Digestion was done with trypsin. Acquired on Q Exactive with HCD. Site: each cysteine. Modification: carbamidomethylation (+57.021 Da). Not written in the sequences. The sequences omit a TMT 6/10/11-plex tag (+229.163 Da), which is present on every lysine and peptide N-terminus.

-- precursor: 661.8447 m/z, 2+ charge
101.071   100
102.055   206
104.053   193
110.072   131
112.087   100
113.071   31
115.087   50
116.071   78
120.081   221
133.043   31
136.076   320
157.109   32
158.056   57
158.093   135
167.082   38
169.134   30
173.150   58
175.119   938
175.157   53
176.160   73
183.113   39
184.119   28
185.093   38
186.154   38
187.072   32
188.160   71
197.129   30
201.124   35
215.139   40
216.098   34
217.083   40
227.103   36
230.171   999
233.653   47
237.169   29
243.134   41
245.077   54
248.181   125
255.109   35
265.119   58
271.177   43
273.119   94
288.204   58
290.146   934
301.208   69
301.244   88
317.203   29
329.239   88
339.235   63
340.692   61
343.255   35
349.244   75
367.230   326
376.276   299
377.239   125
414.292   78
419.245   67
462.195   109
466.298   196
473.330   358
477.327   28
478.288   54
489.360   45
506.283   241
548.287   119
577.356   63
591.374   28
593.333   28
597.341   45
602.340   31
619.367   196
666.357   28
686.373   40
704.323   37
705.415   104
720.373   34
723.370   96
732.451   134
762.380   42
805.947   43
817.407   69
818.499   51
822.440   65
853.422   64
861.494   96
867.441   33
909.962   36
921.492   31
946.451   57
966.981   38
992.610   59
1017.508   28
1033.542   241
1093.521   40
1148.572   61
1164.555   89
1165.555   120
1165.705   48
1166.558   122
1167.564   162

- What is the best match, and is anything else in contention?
  FELLEGDDR - 0.99

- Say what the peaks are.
  tag ion = 230.17; y1 = 175.12; y2 = 290.15; b7 = 1033.54; b2 = 506.28; immonium F = 120.08; immonium E = 102.06; b3 = 619.37; y1-NH3 = 158.09; b4 = 732.45; b1 = 377.24; y4 = 462.20; immonium R-NH3 = 112.09; b5 = 861.49; y2-NH3 = 273.12; a1 = 349.24; y7 = 817.41; b8 = 1148.57; y8 = 946.45; a2 = 478.29; y6 = 704.32; y1-H2O = 157.11; a3 = 591.37

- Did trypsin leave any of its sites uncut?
  No missed cleavages.

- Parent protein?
  IQ motif containing GTPase activating protein 2 (IQGAP2, I3KGQ1), residues 1371 to 1379.

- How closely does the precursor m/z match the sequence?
  Error +2.4 ppm vs. calculated m/z 661.8431.